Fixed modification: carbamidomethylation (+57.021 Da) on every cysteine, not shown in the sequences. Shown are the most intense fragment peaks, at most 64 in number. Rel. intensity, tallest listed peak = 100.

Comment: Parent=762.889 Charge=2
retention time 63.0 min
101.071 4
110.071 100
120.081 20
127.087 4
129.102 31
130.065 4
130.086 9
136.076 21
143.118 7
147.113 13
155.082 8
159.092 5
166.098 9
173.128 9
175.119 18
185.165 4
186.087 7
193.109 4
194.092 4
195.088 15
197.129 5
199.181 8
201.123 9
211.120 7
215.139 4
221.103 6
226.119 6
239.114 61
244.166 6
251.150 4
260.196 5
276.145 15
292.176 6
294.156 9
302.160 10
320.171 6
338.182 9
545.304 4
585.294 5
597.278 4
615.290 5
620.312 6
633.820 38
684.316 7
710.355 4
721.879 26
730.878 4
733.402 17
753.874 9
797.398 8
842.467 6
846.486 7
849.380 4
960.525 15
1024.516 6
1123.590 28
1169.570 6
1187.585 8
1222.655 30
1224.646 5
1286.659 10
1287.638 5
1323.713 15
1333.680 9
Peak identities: 175.12 -> y1+, 684.32 -> y5+, 797.40 -> y6+, 1024.52 -> y8+, 1187.59 -> y9+, 1286.66 -> y10+, 239.11 -> b2+, 338.18 -> b3+, 615.29 -> b5+, 620.31 -> y5-CH4SO+, 733.40 -> y6-CH4SO+, 846.49 -> y7-CH4SO+, 960.53 -> y8-CH4SO+, 1123.59 -> y9-CH4SO+, 1169.57 -> y9-H2O+, 585.29 -> y9-H2O++, 1222.66 -> y10-CH4SO+, 1323.71 -> y11-CH4SO+, 221.10 -> b2-H2O+, 320.17 -> b3-H2O+, 597.28 -> b5-H2O+, 710.36 -> b6-H2O+, 211.12 -> a2+, 753.87 -> prec-H2O++, 173.13 -> internal-TV-CO, 197.13 -> internal-IT-H2O, 201.12 -> internal-TV, 215.14 -> internal-IT, 110.07 -> immonium H, 120.08 -> immonium F, 136.08 -> immonium Y
Best match: HTVYNIITNFM[Oxidation]R [very strong, 99%]
Bond coverage: 7 of 11
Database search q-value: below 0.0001
Organism: Homo sapiens
Measured neutral mass: 1523.763 Da
Residues the ladder does not order: H1-T2, T8-M11

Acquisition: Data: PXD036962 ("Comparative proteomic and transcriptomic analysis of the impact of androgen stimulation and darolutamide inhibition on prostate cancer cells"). Sample origin: Homo sapiens. VCaP cells lysed in 5% SDS, trypsin digestion (S-trap), high-pH reverse phase fractionation into 6 fractions, 2 h nanoLC-MS/MS on Q Exactive Plus, label-free quantification with MaxQuant. Conditions of this sample: strain: VCaP; material: prostate cancer cell line. Enzyme used for proteolysis: trypsin. The instrument was Q Exactive Plus, and the fragmentation method was HCD.